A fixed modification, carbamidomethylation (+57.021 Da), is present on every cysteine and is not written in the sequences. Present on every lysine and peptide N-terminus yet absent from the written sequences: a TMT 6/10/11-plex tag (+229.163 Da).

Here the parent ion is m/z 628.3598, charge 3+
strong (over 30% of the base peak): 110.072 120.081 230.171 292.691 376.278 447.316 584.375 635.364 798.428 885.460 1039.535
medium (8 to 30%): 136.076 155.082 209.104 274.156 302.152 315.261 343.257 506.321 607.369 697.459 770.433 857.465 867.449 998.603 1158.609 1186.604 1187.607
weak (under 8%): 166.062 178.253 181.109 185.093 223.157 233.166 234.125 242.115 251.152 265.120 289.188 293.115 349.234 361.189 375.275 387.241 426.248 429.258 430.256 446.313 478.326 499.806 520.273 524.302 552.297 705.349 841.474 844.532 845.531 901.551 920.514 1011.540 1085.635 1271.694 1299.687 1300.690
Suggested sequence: IYEYSPGFIHAK
Est. probability: 99%
Could also be: none found
Chemical formula: C85[13C]8H137N17[15N]2O22 | Calculated monoisotopic mass: 1882.0395 Da | Precursor mass error: +9.6 ppm | Intensity explained: 93% | Backbone bonds with an ion: 11 of 11 | Species: Desulfitobacterium hafniense | Observed mass: 1882.058 Da
Interpreted peaks: 110.07 (imm. H) | 120.08 (imm. F) | 136.08 (imm. Y) | 155.08 (internal PG) | 181.11 (internal HA-CO) | 185.09 (internal SP) | 209.10 (internal HA) | 223.16 (internal IH-CO) | 230.17 (tag ion) | 242.12 (internal SPG) | 251.15 (internal IH) | 265.12 (internal YE-CO) | 292.69 (y3^2) | 293.12 (internal YE) | 302.15 (internal PGF) | 315.26 (a1) | 343.26 (b1) | 349.23 (y4^2) | 376.28 (y1) | 447.32 (y2) | 478.33 (a2) | 499.81 (y7^2) | 506.32 (b2) | 552.30 (internal PGFIH) | 584.38 (y3) | 607.37 (a3) | 635.36 (b3) | 697.46 (y4) | 770.43 (a4) | 798.43 (b4) | 844.53 (y5) | 845.53 (y5 M+1) | 857.47 (a5) | 867.45 (b5-H2O) | 885.46 (b5) | 901.55 (y6) | 998.60 (y7) | 1011.54 (a7) | 1039.54 (b7) | 1085.64 (y8) | 1158.61 (a8) | 1186.60 (b8) | 1187.61 (b8 M+1) | 1271.69 (a9) | 1299.69 (b9)

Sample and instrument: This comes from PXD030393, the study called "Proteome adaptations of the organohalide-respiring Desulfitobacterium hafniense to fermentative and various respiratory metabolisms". The sample was prepared from Desulfitobacterium hafniense DCB-2. Sample details: strain: DCB-2; material: cells; extract: OFF-Gel peptide fraction; fraction: 09. Enzymatic digestion was performed using trypsin. Fragmentation by HCD; spectra measured on Orbitrap Fusion Lumos.